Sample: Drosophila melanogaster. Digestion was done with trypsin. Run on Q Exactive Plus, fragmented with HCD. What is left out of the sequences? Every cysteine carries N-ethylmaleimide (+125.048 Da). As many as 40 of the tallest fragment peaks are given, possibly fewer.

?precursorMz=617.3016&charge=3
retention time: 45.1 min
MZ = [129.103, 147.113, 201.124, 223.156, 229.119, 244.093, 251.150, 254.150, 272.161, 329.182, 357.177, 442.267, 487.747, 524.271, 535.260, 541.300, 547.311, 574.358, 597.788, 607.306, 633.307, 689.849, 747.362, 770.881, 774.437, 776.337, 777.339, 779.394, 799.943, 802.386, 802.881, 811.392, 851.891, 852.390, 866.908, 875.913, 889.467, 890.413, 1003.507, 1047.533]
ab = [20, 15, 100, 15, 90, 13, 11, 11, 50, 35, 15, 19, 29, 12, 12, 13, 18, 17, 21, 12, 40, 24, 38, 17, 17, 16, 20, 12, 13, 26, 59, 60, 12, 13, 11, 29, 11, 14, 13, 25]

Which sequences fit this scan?
VEQDLAM(+15.99)GTDAEGEKIK (99%)

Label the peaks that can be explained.
y_1 = 147.113, y_5 = 574.358, y_7 = 774.437, y_8 = 889.467, y_10 = 1047.533, y_10++ = 524.271, y_11++ = 597.788, y_12++ = 633.307, y_13++ = 689.849, y_14++ = 747.362, y_15++ = 811.392, y_16++ = 875.913, b_2 = 229.119, b_3 = 357.177, b_16++ = 852.390, y_1-H2O = 129.103, y_15-CH4SO++ = 779.394, y_15-H2O++ = 802.386, y_15-NH3++ = 802.881, y_16-H2O++ = 866.908, a_2 = 201.124, a_3 = 329.182, int(QD) = 244.093